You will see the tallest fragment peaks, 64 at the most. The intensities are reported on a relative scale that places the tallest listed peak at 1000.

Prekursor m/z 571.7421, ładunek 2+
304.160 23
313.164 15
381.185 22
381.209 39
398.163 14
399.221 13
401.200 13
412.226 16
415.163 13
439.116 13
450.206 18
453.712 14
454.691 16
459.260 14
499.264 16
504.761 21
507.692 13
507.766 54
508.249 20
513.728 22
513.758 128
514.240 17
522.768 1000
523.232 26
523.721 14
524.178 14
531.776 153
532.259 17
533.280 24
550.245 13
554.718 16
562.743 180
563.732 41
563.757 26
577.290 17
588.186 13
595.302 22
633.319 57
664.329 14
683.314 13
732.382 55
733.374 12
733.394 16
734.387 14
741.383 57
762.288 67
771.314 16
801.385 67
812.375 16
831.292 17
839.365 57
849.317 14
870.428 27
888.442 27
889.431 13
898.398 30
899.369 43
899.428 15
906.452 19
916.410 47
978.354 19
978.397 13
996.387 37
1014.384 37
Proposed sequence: KDHS(ph)VDSFK (99%)
Molecular formula: C46H72N13O19P; Precursor error: -9.5 ppm; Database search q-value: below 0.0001; Taxon: Homo sapiens; Measured neutral mass: 1141.470 Da
Identified fragments:
mz,ion
381.185,b3
381.209,y3
401.200,y7-98(2+)
450.206,b4-98
507.692,y8(2+)
522.768,precursor-98(2+)
562.743,precursor-18(2+)
577.290,y5-18
595.302,y5
664.329,y6-98
762.288,b6
801.385,y7-98
831.292,b7-18
849.317,b7
898.398,b8-98
899.369,y7
916.410,y8-98
978.354,b8-18
996.387,b8
1014.384,y8

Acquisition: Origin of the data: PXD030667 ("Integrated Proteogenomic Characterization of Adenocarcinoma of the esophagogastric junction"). Sample from Homo sapiens. Tissue ground in liquid nitrogen, Triton X-100 lysis, TCA precipitation, trypsin digestion; IMAC phosphopeptide enrichment for phosphoproteome; nanoElute nanoLC on 25 cm C18 column, timsTOF Pro in PASEF mode. Proteins were digested with trypsin.